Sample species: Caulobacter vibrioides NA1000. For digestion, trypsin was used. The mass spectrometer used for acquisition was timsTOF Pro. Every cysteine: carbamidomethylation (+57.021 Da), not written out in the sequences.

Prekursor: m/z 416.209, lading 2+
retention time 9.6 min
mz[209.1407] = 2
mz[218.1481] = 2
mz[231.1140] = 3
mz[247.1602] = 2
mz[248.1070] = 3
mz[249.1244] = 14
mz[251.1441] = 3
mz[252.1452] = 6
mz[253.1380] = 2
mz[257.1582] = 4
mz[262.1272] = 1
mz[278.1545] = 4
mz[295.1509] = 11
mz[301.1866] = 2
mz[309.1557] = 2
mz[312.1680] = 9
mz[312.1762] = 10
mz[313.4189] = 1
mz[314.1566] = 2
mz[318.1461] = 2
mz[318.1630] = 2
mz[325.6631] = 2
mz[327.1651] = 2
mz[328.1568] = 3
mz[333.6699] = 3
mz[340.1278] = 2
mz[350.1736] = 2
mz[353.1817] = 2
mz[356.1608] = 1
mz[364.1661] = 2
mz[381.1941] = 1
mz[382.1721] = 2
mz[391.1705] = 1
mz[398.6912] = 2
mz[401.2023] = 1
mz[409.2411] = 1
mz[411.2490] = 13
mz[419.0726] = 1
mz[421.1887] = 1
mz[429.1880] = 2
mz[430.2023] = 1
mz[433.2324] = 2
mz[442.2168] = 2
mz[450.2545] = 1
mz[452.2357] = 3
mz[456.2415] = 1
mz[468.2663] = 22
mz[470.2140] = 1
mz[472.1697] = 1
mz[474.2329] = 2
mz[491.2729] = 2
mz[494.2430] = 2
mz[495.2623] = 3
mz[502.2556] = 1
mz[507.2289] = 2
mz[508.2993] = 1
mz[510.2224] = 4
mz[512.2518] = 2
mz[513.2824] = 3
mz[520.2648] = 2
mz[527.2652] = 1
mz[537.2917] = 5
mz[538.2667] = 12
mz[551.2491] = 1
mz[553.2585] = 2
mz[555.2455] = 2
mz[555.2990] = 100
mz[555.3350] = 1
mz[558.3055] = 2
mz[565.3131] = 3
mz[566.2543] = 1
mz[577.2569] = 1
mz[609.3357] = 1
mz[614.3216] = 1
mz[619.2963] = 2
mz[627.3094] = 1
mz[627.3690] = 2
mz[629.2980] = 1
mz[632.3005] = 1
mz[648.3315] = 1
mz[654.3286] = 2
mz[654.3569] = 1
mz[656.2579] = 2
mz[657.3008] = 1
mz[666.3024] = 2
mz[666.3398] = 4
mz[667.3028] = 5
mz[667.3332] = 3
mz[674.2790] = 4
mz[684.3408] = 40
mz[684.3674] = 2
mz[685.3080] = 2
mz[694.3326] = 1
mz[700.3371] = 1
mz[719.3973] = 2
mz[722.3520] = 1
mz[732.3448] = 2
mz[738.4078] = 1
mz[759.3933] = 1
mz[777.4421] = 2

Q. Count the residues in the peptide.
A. The peptide has 7 residues.

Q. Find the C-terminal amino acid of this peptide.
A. Arginine, i.e. R.

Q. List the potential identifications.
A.
* FESGVHR 99%

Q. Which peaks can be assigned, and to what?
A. 249.1244 is a2, 278.1545 is y5++, 295.1509 is y2-NH3, 312.1762 is y2, 333.6699 is y6-H2O++, 411.2490 is y3, 450.2545 is y4-H2O, 468.2663 is y4, 537.2917 is y5-H2O, 538.2667 is y5-NH3, 555.2990 is y5, 657.3008 is b6, 666.3398 is y6-H2O, 667.3028 is y6-NH3, 684.3408 is y6

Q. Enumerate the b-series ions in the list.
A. b6.

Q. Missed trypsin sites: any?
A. None.

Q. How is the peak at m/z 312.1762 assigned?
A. The m/z 312.1762 peak is y2, meaning the last 2 residues (HR), charge 1+.